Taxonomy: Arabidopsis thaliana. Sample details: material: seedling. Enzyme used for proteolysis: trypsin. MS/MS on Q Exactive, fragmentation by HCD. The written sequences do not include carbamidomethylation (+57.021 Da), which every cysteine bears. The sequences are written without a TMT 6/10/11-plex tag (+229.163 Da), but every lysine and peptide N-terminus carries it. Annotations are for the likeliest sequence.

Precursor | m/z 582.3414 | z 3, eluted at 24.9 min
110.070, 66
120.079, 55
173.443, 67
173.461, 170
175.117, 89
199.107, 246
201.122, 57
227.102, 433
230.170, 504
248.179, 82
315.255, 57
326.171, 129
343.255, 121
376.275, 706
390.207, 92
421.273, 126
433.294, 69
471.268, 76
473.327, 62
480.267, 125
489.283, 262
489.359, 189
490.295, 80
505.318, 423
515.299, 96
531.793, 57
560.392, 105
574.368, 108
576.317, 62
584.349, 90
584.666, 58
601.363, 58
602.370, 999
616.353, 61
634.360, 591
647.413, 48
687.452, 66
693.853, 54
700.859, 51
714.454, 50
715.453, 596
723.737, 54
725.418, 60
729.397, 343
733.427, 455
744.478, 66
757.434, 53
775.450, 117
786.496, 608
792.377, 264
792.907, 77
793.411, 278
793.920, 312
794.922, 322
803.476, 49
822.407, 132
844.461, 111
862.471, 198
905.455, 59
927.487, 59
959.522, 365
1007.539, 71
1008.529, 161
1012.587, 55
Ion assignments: int PE-CO (199.11), int PE (227.10), intact tag (230.17), int PEV (326.17), y1 (376.28), y6++ (480.27), b3 (489.28), y2 (505.32), b4 (602.37), y3-H2O (616.35), y3 (634.36), b5 (715.45), y4 (733.43), b6 (786.50), y5-H2O (844.46), y5 (862.47), y6 (959.52), b8 (1012.59)
Candidate: ASTLIAPEVEEK [0.99]
Modified residues: only the fixed ones | Formula: C72[13C]8H135N15[15N]2O25 | Order not fixed by the main ion series: A1-T3